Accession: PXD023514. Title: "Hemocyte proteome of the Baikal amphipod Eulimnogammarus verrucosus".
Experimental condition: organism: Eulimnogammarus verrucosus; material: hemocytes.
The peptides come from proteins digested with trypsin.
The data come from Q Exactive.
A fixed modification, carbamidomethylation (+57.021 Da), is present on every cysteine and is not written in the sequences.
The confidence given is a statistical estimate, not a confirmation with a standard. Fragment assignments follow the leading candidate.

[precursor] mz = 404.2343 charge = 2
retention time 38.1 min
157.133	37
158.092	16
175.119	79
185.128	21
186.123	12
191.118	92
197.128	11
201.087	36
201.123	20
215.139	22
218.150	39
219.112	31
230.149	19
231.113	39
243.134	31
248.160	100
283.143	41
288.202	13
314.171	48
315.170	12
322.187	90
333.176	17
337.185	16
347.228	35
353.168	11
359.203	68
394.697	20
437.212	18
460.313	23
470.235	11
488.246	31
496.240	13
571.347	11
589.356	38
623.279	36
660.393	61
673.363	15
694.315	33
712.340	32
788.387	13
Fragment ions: 248.160 is y2; 347.228 is y3; 460.313 is y4; 589.356 is y5; 660.393 is y6; 219.112 is b2; 230.149 is y2-H2O; 571.347 is y5-H2O; 322.187 is y6-NH3++; 191.118 is a2; 314.171 is internal AEL
First choice: FAELVTK
P(correct): 0.98
Close rivals: -
Elemental formula: C38H62N8O11
Calculated monoisotopic mass: 806.4538 Da
Precursor error: +0.3 ppm
Observed mass: 806.454 Da
Order not shown by the fragments: T6-K7